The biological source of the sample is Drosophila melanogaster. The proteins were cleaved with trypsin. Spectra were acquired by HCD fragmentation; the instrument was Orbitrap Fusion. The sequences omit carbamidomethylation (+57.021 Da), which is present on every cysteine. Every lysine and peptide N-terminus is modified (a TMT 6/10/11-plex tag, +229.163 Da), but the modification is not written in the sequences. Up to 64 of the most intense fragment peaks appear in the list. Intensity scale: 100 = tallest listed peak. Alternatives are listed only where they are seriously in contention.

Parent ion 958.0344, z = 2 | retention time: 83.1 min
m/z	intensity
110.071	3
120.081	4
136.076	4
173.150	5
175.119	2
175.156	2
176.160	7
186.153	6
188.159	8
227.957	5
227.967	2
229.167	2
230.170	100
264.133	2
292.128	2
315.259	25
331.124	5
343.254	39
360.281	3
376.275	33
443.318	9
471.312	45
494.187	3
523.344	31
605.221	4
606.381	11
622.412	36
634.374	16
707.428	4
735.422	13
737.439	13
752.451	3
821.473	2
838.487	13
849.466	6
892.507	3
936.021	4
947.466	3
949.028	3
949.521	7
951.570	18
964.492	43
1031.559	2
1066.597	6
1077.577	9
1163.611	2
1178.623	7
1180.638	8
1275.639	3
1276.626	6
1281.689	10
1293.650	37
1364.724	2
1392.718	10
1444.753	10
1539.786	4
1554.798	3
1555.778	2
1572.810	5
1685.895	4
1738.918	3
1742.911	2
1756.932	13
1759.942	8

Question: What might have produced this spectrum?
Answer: LQYTNDLTDVFK (0.99)

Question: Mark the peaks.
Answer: y1 376.28, y2 523.34, y3 622.41, y4 737.44, y5 838.49, y6 951.57, y7 1066.60, y8 1180.64, y9 1281.69, y10 1444.75, y11 1572.81, b1 343.25, b2 471.31, b3 634.37, b4 735.42, b5 849.47, b6 964.49, b7 1077.58, b8 1178.62, b9 1293.65, b10 1392.72, b11 1539.79, y8-NH3 1163.61, y11-H2O 1554.80, y11-NH3 1555.78, b6-NH3 947.47, b9-H2O 1275.64, b9-NH3 1276.63, a1 315.26, a2 443.32, a3 606.38, a4 707.43, a5 821.47, a10 1364.72, precursor-H2O^2+ 949.03, precursor-NH3^2+ 949.52, internal QY-CO 264.13, internal QY 292.13, internal TND 331.12, internal YTND 494.19, immonium F 120.08, immonium Y 136.08, tag ion 230.17

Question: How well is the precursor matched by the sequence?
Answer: With a calculated m/z of 958.0325, the error comes to +2.0 ppm.

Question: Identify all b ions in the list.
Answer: b1, b2, b3, b4, b5, b6, b7, b8, b9, b10 and b11.

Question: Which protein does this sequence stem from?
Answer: Uninflatable, isoform C (uif, E1JHA6), residues 913 to 924.